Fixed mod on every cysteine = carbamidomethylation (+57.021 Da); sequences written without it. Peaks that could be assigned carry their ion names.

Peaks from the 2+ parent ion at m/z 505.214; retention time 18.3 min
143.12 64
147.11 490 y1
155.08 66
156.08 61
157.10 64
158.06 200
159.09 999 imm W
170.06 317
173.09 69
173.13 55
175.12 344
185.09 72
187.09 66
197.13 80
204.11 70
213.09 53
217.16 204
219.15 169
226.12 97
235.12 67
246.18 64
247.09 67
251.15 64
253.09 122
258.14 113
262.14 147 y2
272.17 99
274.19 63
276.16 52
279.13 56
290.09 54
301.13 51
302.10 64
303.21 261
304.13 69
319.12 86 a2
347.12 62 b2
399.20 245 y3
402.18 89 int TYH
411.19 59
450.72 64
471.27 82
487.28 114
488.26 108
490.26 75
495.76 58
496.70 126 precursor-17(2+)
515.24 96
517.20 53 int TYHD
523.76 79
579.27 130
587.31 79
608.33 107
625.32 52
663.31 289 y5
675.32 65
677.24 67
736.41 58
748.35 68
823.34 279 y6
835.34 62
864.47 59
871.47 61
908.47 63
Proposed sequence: WCTYHDK 0.95
Formula: C45H60N12O13S
Backbone bonds with an ion: 5 of 6
Measured neutral mass: 1008.413 Da

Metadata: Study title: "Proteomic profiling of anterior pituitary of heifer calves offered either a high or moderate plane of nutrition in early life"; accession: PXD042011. Sample source (organism): Bos taurus. The sample: material: anterior pituitary; time: 21 weeks of age. Enzyme: trypsin. Recorded with HCD fragmentation (instrument: Q Exactive HF).